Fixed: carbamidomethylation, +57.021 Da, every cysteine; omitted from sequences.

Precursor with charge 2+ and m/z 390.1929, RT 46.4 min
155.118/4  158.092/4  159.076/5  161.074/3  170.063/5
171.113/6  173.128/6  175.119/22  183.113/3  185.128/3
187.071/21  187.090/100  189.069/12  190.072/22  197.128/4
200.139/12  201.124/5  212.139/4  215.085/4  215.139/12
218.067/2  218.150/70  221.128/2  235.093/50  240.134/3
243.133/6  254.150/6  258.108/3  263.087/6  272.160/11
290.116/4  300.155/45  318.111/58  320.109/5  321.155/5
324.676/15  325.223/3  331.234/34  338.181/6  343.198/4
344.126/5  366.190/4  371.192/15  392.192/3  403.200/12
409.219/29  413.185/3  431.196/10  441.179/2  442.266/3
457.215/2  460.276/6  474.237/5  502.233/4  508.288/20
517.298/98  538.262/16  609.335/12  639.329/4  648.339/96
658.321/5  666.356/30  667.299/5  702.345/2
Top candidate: MMGEIAK
Est. probability: 99%
Mods: none
Molecular formula: C32H58N8O10S2
Mass error: -0.6 ppm
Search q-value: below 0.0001
From protein: Thiamine pyrimidine synthase (SPO1788, Q5LSI0)
Residues: 310-316
Order taken from the database: A6-K7
Marked peaks: 517.298 -> y5, 648.339 -> y6, 218.150 -> y2, 318.111 -> internal MGE, 235.093 -> a2, 300.155 -> internal GEI, 331.234 -> y3, 371.192 -> internal GEIA, 324.676 -> y6++, 200.139 -> y2-H2O, 431.196 -> internal MGEI, 263.087 -> b2, 460.276 -> y4, 201.124 -> y2-NH3, 320.109 -> b3, 442.266 -> y4-H2O

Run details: The study covers Alteromonas macleodii and Ruegeria pomeroyi DSS-3. Proteins were cut into peptides with trypsin. What were the spectra measured on? Orbitrap Fusion.